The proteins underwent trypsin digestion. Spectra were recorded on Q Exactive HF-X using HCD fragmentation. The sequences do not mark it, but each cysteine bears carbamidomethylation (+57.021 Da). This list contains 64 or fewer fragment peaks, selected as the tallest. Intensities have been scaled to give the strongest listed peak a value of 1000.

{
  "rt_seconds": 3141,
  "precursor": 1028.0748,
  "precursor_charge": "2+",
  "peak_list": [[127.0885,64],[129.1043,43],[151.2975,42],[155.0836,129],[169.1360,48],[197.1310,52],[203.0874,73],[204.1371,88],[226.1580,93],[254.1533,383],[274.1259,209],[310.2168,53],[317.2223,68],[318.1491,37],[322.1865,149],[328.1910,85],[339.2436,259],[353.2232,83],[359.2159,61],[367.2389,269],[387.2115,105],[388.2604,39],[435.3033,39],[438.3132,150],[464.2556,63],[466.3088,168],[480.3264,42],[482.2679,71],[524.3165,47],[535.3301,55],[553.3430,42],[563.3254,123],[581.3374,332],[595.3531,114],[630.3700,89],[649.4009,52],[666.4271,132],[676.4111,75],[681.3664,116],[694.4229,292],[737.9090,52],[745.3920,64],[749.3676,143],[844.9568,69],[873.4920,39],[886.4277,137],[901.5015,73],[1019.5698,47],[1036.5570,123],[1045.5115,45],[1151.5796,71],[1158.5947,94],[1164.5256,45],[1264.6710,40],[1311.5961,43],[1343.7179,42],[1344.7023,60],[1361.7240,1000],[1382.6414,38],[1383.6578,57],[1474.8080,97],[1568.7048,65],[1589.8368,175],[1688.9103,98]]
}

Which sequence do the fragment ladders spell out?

The precursor at m/z 1028.0748, charge 2+, has a neutral mass of 2054.135 Da.

y ladder (C-terminus first), start = water + proton (19.018):
y2 204.1371: +185.1193 = a gap that could be G + K
y3 317.2223: +113.0852 = L/I
y4 388.2604: +71.0381 = A
y6 630.3700: +242.1096 = a gap that could be E + L/I, or N + Q
y7 745.3920: +115.0220 = D
y8 873.4920: +128.1000 = K
y9 1036.5570: +163.0650 = Y
y10 1151.5796: +115.0226 = D
y11 1264.6710: +113.0914 = L/I
y12 1361.7240: +97.0530 = P
y13 1474.8080: +113.0840 = L/I
y14 1589.8368: +115.0288 = D
y15 1688.9103: +99.0735 = V
Delta (MH+ - last y): 366.23 = a gap, left open

From a start of one proton (1.007), the b ions read from the N-terminal end:
b2 155.0836: +154.0763 = a gap that could be G + P
b3 254.1533: +99.0697 = V
b4 367.2389: +113.0856 = L/I
b5 466.3088: +99.0699 = V
b6 581.3374: +115.0286 = D
b7 694.4229: +113.0855 = L/I

Reading, N- to C-terminus: <gap 154.0763>VLVDLPLDYKD<gap 242.1096>AL<gap 185.1193> (unresolved stretches are given as masses). L stands for leucine or isoleucine, which have the same mass.

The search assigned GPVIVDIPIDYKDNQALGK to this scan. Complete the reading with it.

154.0763: GP, 154.074 by calculation
242.1096: NQ, 242.102 by calculation
185.1193: GK, 185.116 by calculation
The peptide's calculated mass is 2054.105 Da.

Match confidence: very strong
Assigned peaks: {"a2": 127.09, "y1-H2O": 129.10, "b2": 155.08, "internal PV-CO": 169.14, "internal PV": 197.13, "y2": 204.14, "a3": 226.16, "b3": 254.15, "internal PVI": 310.22, "y3": 317.22, "internal IVD": 328.19, "a4": 339.24, "b4": 367.24, "y4": 388.26, "a5": 438.31, "b5": 466.31, "internal PVIVD": 524.32, "a6": 553.34, "b6-H2O": 563.33, "b6": 581.34, "y6": 630.37, "a7": 666.43, "b7-H2O": 676.41, "y12++": 681.37, "b7": 694.42, "y13++": 737.91, "y7": 745.39, "y15++": 844.96, "y8": 873.49, "y16++": 901.50, "y9": 1036.56, "y10": 1151.58, "y11": 1264.67, "y12-H2O": 1343.72, "y12-NH3": 1344.70, "y12": 1361.72, "y13": 1474.81, "y14": 1589.84, "y15": 1688.91}